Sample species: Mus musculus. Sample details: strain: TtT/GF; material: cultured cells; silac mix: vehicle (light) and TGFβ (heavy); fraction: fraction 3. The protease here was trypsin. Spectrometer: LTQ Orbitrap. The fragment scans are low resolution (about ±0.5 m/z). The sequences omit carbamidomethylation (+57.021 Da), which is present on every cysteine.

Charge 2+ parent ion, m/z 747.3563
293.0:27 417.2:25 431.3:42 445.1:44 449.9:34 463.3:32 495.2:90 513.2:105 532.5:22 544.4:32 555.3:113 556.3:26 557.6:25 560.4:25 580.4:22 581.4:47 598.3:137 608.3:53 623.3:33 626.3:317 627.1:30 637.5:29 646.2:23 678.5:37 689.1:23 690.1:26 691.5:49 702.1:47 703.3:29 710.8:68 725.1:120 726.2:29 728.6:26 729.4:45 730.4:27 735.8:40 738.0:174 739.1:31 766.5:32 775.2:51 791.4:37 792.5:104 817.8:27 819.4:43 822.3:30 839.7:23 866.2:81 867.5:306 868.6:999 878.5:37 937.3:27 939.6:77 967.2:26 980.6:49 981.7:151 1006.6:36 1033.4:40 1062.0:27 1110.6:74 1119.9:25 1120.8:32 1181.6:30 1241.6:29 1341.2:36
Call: YGYEIPVDMLCK[Label:13C(6)]
Posterior probability: 99%
Runners-up: none in contention
Modified residues: a heavy SILAC label on K12; Precursor error: -3.8 ppm; Bond coverage: 5 of 11; Protein: Proteasome subunit alpha type-6 (Psma6, Q9QUM9)
Peak assignments:
  495.2 b4-H2O+
  513.2 b4+
  598.3 a5+
  608.3 b5-H2O+
  626.3 b5+
  627.1 b5+ isotope
  738.0 p-H2O++
  822.3 b7+
  868.6 y7+
  981.7 y8+
  1110.6 y9+
  1181.6 b10+